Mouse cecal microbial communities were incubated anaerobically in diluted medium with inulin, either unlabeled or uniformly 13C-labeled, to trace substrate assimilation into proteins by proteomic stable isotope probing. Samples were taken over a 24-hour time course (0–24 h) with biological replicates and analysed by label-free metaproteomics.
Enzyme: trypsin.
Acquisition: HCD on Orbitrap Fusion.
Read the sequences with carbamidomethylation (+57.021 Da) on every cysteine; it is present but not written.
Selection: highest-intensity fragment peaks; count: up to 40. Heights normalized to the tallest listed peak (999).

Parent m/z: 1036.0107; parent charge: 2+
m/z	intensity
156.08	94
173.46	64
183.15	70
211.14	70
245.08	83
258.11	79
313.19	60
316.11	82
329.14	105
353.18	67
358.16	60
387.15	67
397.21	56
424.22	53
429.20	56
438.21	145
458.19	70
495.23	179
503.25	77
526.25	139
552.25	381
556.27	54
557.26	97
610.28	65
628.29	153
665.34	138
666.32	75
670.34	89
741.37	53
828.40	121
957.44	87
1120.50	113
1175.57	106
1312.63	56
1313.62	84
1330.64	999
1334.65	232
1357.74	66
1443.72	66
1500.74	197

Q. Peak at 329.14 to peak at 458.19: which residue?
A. A difference of 129.05 is observed; it matches glutamate (E), residue mass 129.04.

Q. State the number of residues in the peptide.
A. It has 20 residues.

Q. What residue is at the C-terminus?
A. Histidine (H)

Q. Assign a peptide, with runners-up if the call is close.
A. AAADELGLPLYEYLGGPNAH - confident

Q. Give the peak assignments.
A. 1330.64 = y12 | 552.25 = y6 | 1500.74 = y14 | 495.23 = y5 | 628.29 = b7 | 438.21 = y4 | 665.34 = y7 | 828.40 = y8 | 1120.50 = y10 | 329.14 = b4 | 156.08 = y1 | 957.44 = y9 | 1313.62 = y12-NH3 | 245.08 = int. DE | 316.11 = int. ADE | 258.11 = int. AAD | 503.25 = int. PLYE | 458.19 = b5 | 211.14 = int. LP | 183.15 = int. LP-CO | 387.15 = int. AADE | 1443.72 = y13 | 610.28 = b7-H2O | 358.16 = int. DEL | 429.20 = int. ADEL | 1312.63 = y12-H2O | 741.37 = b8

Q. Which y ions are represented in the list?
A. y1, y4, y5, y6, y7, y8, y9, y10, y12, y13 and y14.

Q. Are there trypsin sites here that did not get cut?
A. No site was missed.

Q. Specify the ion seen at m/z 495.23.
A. The peak at m/z 495.23 is the ion y5, which here means the last 5 residues (GPNAH), charge 1+.

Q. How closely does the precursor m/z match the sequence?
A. theoretical_mz=1036.0102; error=+0.5 ppm.